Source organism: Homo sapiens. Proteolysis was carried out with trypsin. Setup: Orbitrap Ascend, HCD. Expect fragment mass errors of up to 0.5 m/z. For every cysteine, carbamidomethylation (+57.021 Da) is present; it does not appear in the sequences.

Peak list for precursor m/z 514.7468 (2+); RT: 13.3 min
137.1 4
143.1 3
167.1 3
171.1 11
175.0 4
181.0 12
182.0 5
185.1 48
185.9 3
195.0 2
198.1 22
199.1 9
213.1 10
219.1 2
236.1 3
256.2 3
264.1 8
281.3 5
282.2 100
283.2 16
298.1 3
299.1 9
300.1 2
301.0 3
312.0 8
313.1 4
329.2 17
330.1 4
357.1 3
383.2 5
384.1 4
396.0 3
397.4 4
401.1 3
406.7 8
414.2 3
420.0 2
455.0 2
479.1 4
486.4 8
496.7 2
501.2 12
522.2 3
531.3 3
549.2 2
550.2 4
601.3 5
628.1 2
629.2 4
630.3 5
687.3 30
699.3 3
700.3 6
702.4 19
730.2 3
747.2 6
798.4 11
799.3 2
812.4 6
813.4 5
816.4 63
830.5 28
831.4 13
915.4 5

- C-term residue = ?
  Arginine, symbol R.

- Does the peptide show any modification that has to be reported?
  Yes. Modification list: a heavy SILAC label on R9.

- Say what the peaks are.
  167.1 (y1-H2O), 185.1 (y1 or a2), 213.1 (b2), 282.2 (y2-NH3), 299.1 (y2), 414.2 (y3), 501.2 (y4), 630.3 (y5), 687.3 (y6), 702.4 (a7), 730.2 (b7), 798.4 (y7-H2O), 816.4 (y7), 915.4 (y8)

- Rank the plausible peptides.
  {"LVEGESDNR[Label:13C(6)15N(4)]": "confident"}

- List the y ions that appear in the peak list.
  y2, y3, y4, y5, y6, y7 and y8.

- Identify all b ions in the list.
  b2 and b7.

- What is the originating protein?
  Metastasis-associated protein MTA2 (MTA2, O94776), residues 161 to 169.

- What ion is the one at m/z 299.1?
  The peak at m/z 299.1 is assigned to y2, which represents the last 2 residues (NR), charge 1+.